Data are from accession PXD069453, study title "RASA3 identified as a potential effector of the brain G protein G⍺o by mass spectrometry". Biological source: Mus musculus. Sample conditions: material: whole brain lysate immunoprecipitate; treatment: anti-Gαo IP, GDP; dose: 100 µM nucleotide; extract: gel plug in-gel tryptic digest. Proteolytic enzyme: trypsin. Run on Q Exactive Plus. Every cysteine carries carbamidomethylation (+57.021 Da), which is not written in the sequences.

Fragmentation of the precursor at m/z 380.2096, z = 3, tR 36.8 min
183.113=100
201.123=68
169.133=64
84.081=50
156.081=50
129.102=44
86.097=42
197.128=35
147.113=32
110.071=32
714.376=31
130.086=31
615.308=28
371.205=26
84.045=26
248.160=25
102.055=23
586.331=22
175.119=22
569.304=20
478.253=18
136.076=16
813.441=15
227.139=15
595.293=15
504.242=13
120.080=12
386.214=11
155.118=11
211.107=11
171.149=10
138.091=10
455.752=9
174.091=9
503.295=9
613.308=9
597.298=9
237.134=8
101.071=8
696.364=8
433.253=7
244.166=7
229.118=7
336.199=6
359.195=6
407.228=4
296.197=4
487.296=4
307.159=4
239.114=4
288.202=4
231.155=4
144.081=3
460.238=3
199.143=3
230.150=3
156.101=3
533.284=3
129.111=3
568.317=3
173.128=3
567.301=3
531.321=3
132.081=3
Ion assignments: immonium E-H2O 84.045, immonium K-NH3 84.081, a1 102.055, immonium H 110.071, y1-H2O 129.102, y1-NH3 130.086, y1 147.113, a2 201.123, b2-H2O 211.107, b2 229.118, y2-H2O 230.150, y2 248.160, int. VPV 296.197, int. VVH 336.199, y3-H2O 359.195, y7 2+ 407.228, int. PVVH 433.253, y8 2+ 455.752, y4-H2O 460.238, y4 478.253, y5-H2O 597.298, y5 615.308, y6-H2O 696.364, y6 714.376, y7 813.441
Sequence: EVPVVHTETK
Match confidence: 99%
PTMs: none | Error: +3.5 ppm | Matched intensity: 46% | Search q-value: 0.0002 | Source protein: Band 4.1-like protein 3 (Epb41l3, Q9WV92) | Residues: 816-825 | Species: Mus musculus | Measured neutral mass: 1137.607 Da | Stretches of unproven order: E1-V2, T7-E8